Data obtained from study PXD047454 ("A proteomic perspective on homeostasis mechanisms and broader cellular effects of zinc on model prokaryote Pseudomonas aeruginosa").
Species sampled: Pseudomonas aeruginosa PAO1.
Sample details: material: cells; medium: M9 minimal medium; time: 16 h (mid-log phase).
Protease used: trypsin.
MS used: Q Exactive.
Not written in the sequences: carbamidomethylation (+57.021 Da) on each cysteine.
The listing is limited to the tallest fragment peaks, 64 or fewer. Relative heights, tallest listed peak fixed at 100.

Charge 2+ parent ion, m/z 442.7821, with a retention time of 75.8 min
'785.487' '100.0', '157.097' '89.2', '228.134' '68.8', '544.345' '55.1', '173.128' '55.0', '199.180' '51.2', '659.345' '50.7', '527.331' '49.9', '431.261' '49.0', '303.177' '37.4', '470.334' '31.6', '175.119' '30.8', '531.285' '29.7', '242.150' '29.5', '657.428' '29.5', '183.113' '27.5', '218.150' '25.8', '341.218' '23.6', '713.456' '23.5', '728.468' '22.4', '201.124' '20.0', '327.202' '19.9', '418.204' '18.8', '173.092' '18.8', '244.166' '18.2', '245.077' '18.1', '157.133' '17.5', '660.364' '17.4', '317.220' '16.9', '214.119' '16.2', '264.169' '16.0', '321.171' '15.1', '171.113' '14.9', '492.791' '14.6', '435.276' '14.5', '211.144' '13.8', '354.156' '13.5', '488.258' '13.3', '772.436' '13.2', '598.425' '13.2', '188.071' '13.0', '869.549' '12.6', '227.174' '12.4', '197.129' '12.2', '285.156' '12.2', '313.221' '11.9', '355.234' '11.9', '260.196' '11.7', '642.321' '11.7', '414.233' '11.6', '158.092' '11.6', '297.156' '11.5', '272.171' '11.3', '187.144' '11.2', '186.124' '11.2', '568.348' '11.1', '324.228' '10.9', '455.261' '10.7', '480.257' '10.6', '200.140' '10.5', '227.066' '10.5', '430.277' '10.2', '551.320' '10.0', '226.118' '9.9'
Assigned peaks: y2 at 218.15; y3 at 317.22; y4 at 431.26; y5 at 544.35; y6 at 657.43; y7 at 728.47; y8 at 785.49; b2 at 157.10; b3 at 228.13; b4 at 341.22; b6 at 568.35; y2-NH3 at 201.12; y4-NH3 at 414.23; b6-NH3 at 551.32; a3 at 200.14; a4 at 313.22; int. GAL at 242.15; int. NVA at 285.16; int. INV at 327.20; int. GALI at 355.23
ID: VGALINVAK
Est. probability: 0.99
Also possible: none found
PTMs: none; Elemental formula: C40H73N11O11; Error: +0.6 ppm; Explained intensity: 43%; Bond coverage: 7 of 8; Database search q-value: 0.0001; Taxon: Pseudomonas aeruginosa; Neutral mass: 883.550 Da; Order not fixed by the main ion series: A8-K9
Further peaks fit a co-eluting peptide: ATVADGVDKPLLK/3 at m/z 442.93, with b2 at 173.09; y2 at 260.20; y4 at 470.33; y5 at 598.43; y6 at 713.46; y8 at 869.55